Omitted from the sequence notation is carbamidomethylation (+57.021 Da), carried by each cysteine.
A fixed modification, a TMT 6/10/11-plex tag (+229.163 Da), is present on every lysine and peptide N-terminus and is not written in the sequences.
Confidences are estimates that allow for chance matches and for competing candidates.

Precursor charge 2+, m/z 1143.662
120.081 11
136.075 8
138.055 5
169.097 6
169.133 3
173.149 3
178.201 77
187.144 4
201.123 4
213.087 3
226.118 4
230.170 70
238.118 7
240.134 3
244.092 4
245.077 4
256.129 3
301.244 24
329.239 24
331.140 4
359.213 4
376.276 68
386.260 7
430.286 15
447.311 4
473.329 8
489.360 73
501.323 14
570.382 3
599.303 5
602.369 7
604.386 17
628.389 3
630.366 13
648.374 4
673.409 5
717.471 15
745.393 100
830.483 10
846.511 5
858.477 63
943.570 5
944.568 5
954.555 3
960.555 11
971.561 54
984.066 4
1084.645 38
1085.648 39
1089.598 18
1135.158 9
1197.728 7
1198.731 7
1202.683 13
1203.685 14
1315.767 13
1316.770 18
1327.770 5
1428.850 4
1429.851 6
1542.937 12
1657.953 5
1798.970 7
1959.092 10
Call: VTAEDLILIENELDIK
Certainty: 0.99
Molecular formula: C97[13C]8H178N20[15N]2O33; Calculated monoisotopic mass: 2285.3136 Da; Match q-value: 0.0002; Protein's organism: Mus musculus; Stretches of unproven order: none
Fragment annotation: {"376.276": "y1 +K", "489.360": "y2 +I", "604.386": "y3 +D", "717.471": "y4 +L", "846.511": "y5 +E", "960.555": "y6 +N", "1089.598": "y7 +E", "1202.683": "y8 +I", "1315.767": "y9 +L", "1428.850": "y10 +I", "329.239": "b1 +V", "430.286": "b2 +T", "501.323": "b3 +A", "630.366": "b4 +E", "745.393": "b5 +D", "858.477": "b6 +L", "971.561": "b7 +I", "1084.645": "b8 +L", "1197.728": "b9 +I", "301.244": "a1", "473.329": "a3", "602.369": "a4", "830.483": "a6", "943.570": "a7", "1135.158": "prec-17^2", "244.092": "internal EN", "245.077": "internal ED", "230.170": "cleaved tag", "944.568": "a7 13C", "1085.648": "b8 13C", "1198.731": "b9 13C", "1203.685": "y8 13C", "1316.770": "y9 13C", "1429.851": "y10 13C"}

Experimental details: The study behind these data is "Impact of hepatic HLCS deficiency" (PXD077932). Species sampled: Mus musculus. Sample details: run type: fraction series; material: liver; genotype: Hlcs floxed; time: 24 h fasted; tmt mix: eGFP-injected control and iCre-injected Hlcs liver knockout; fraction: 1. Enzyme used for proteolysis: trypsin. These are HCD spectra acquired on Orbitrap Fusion Lumos.